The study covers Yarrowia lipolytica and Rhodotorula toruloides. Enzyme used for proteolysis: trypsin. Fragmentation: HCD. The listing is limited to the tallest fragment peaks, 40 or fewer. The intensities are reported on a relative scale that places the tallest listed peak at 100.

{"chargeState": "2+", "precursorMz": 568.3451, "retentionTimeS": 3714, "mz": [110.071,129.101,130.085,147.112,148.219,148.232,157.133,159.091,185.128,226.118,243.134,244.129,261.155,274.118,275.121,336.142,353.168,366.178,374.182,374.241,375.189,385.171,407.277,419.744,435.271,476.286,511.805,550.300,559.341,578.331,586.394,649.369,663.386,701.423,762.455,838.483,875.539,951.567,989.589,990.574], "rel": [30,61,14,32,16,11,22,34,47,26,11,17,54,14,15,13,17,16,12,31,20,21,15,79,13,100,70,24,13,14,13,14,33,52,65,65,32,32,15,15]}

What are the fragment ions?
m/z 147.112: y1 +K
m/z 261.155: y2 +N
m/z 374.241: y3 +L
m/z 586.394: y5 +LV
m/z 701.423: y6 +D
m/z 838.483: y7 +H
m/z 419.744: y7(2+)
m/z 951.567: y8 +L
m/z 476.286: y8(2+)
m/z 511.805: y9(2+) +A
m/z 185.128: b2 +IA
m/z 435.271: b4 +LH
m/z 550.300: b5 +D
m/z 663.386: b6 +L
m/z 762.455: b7 +V
m/z 875.539: b8 +L
m/z 989.589: b9 +N
m/z 129.101: y1-H2O
m/z 130.085: y1-NH3
m/z 244.129: y2-NH3
m/z 157.133: a2
m/z 407.277: a4
m/z 559.341: precursor-H2O(2+)
m/z 366.178: internal LHD
m/z 110.071: Imm-H

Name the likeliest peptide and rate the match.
{"IALHDLVLNK": "99%"}

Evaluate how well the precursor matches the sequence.
m/z calculated: 568.3453. Resulting error: -0.4 ppm.

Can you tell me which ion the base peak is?
The signal at m/z 476.286 corresponds to y8(2+), namely the last 8 residues (LHDLVLNK), charge 2+.